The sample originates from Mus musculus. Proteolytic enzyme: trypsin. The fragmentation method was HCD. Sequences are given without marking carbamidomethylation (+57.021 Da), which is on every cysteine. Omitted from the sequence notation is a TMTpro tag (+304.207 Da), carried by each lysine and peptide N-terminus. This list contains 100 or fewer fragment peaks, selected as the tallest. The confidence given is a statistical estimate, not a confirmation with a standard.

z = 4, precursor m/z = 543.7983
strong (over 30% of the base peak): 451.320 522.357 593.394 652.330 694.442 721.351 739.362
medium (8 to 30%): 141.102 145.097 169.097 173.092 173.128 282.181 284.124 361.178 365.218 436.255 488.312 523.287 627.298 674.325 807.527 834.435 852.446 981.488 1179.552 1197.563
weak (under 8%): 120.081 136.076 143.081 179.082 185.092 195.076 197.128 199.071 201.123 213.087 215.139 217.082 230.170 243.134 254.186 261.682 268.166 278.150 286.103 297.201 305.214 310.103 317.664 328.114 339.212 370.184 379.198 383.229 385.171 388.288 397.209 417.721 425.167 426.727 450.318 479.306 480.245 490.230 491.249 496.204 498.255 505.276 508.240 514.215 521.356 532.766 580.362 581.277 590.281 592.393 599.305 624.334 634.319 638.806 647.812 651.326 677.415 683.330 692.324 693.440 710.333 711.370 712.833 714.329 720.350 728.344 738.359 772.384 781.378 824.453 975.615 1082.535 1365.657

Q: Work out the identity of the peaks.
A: {"451.320": "y1+", "522.357": "y2+", "261.682": "y2++", "593.394": "y3+", "297.201": "y3++", "694.442": "y4+", "807.527": "y5+", "975.615": "y7+", "488.312": "y7++", "436.255": "b1+", "523.287": "b2+", "652.330": "b3+", "739.362": "b4+", "852.446": "b5+", "981.488": "b6+", "1082.535": "b7+", "1197.563": "b8+", "1365.657": "b10+", "677.415": "y4-NH3+", "339.212": "y4-NH3++", "479.306": "y7-H2O++", "505.276": "b2-H2O+", "634.319": "b3-H2O+", "721.351": "b4-H2O+", "834.435": "b5-H2O+", "1179.552": "b8-H2O+", "624.334": "a3+", "711.370": "a4+", "824.453": "a5+", "141.102": "internal PA-CO", "143.081": "internal AA", "145.097": "internal TA-CO", "169.097": "internal PA", "173.092": "internal TA", "173.128": "internal SL-CO", "185.092": "internal DP-CO", "197.128": "internal IT-H2O", "199.071": "internal SE-H2O", "201.123": "internal SL", "213.087": "internal DP", "215.139": "internal IT", "217.082": "internal SE", "243.134": "internal LE", "282.181": "internal PAI", "284.124": "internal DPA", "383.229": "internal PAIT", "385.171": "internal TDPA", "397.209": "internal DPAI", "305.214": "cleaved tag"}

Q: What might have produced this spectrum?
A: MSESLETDPAITAAK
Confidence in the match: 0.99

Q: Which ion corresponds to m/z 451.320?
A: At m/z 451.320: y1+, corresponding to the last residue (K), charge 1+.

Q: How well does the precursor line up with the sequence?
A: The calculated m/z is 543.7983, so the error is 0.0 ppm.